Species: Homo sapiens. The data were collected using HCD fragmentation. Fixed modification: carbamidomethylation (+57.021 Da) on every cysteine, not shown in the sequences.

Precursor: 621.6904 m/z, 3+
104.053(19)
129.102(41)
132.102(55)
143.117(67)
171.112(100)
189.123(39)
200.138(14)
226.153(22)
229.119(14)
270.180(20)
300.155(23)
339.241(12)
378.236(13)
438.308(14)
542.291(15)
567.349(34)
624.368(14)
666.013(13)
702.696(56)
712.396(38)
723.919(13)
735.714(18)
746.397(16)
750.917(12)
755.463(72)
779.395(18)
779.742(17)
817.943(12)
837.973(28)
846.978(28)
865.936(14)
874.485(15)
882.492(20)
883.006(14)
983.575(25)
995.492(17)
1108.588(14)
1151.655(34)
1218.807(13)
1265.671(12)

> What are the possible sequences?
#1 VAVEAKNPADLPKLVEGL (99%)

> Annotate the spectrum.
* 132.102 = y1
* 189.123 = y2
* 755.463 = y7
* 378.236 = y7²⁺
* 983.575 = y9
* 1151.655 = y11
* 846.978 = y16²⁺
* 882.492 = y17²⁺
* 171.112 = b2
* 270.180 = b3
* 712.396 = b7
* 1108.588 = b11
* 723.919 = b14²⁺
* 837.973 = b16²⁺
* 300.155 = y3-H2O
* 143.117 = a2
* 200.138 = AK internal
* 226.153 = PK internal
* 229.119 = VE internal
* 339.241 = LPK internal
* 438.308 = PKLV internal
* 567.349 = PKLVE internal
* 624.368 = PKLVEG internal

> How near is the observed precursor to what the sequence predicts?
Calc. m/z 621.6910, error -1.0 ppm.